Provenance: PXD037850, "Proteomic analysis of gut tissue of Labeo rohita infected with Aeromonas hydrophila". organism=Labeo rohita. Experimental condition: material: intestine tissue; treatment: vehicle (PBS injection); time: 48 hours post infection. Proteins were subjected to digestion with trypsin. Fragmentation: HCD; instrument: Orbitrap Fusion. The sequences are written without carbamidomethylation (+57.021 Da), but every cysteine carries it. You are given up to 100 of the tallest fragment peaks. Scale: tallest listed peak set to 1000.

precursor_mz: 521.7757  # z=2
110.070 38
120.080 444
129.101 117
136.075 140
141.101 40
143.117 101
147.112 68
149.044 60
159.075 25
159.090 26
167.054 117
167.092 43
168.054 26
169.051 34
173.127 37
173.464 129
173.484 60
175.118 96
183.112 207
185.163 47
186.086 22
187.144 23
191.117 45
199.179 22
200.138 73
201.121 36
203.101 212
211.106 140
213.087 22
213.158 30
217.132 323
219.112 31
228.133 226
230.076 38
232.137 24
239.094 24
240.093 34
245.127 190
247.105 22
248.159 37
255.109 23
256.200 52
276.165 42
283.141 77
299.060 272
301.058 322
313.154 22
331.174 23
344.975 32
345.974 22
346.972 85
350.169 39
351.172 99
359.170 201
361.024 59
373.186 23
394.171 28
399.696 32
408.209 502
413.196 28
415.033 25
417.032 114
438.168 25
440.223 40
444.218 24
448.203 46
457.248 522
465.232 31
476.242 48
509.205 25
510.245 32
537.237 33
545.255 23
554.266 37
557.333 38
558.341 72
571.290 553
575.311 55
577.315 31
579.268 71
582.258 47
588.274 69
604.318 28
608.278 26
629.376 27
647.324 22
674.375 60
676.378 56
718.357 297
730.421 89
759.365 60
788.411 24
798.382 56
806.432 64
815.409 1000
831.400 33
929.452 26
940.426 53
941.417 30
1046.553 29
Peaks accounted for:
- 175.12: y1
- 457.25: y4
- 571.29: y5
- 718.36: y6
- 815.41: y7
- 408.21: y7++
- 929.45: y8
- 465.23: y8++
- 228.13: b2
- 440.22: y4-NH3
- 554.27: y5-NH3
- 351.17: y6-NH3++
- 798.38: y7-NH3
- 399.70: y7-NH3++
- 211.11: b2-NH3
- 200.14: a2
- 186.09: AN internal
- 217.13: PF-CO internal
- 245.13: PF internal
- 359.17: NPF internal
- 120.08: imm F
Interpretation: LNPFNPANR
Est. probability: 0.99
Other contenders: n/a
Mods: none | Calculated mass: 1041.5356 Da | Intensity explained: 53% | Protein's organism: Labeo rohita